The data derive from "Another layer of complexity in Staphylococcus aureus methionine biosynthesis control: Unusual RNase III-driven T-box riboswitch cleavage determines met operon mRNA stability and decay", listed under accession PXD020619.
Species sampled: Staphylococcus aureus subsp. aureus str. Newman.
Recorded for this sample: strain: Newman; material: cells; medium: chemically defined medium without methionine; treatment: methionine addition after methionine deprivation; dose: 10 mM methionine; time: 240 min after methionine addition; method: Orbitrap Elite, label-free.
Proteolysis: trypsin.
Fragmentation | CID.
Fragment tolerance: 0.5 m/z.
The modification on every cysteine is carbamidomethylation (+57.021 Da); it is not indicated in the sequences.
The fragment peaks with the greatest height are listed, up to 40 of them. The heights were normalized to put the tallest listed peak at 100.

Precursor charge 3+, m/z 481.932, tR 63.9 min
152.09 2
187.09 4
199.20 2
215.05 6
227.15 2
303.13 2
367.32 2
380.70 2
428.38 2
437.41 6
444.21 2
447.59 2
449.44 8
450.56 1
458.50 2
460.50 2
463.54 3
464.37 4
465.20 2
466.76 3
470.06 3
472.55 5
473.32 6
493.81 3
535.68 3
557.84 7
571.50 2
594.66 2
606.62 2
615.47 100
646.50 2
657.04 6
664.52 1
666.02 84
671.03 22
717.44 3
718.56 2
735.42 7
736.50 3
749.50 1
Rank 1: ITDQILNDIDRK [99%]
Modified residues: none
Share of listed intensity explained: 67%
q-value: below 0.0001
Measured neutral mass: 1442.774 Da
Residues the ladder does not order: D8-D10, R11-K12
Ions assigned: 303.13 -> y2 +RK | 646.50 -> y5 +DID | 380.70 -> y6++ +N | 437.41 -> y7++ +L | 493.81 -> y8++ +I | 557.84 -> y9++ +Q | 615.47 -> y10++ +D | 666.02 -> y11++ +T | 215.05 -> b2 +IT | 187.09 -> a2